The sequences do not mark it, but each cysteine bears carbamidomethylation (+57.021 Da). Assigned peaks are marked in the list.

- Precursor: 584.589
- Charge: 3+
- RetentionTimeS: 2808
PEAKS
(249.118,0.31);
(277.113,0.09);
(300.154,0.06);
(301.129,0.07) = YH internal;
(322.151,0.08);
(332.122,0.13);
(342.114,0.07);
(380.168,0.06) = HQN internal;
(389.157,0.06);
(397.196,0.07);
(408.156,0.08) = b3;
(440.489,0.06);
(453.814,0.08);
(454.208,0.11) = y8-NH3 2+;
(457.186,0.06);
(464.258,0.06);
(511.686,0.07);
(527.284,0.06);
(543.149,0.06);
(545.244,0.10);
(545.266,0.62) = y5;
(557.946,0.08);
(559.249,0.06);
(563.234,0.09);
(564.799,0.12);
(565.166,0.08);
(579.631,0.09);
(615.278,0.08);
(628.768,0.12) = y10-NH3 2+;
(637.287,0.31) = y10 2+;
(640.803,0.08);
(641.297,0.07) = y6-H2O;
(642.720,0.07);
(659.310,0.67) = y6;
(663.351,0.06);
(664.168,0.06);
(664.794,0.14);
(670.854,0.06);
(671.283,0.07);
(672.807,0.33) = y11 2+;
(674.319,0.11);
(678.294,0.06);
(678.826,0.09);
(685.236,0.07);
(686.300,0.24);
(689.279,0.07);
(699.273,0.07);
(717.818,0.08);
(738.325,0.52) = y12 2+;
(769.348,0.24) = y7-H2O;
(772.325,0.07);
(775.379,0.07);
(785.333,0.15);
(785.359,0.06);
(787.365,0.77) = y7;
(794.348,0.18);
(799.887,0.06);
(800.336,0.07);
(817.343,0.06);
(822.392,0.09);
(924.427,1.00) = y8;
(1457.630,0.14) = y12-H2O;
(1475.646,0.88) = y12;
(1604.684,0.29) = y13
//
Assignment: FEMAWYHQNPESGR
Estimated confidence: 0.99
Modifications: none; Theoretical neutral mass: 1750.7522 Da; Intensity explained: 60%; Bond coverage: 8 of 13; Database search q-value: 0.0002; Stretches of unproven order: W5-Y6, P10-R14

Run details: Proteins were cut into peptides with trypsin. What were the spectra measured on? timsTOF Pro.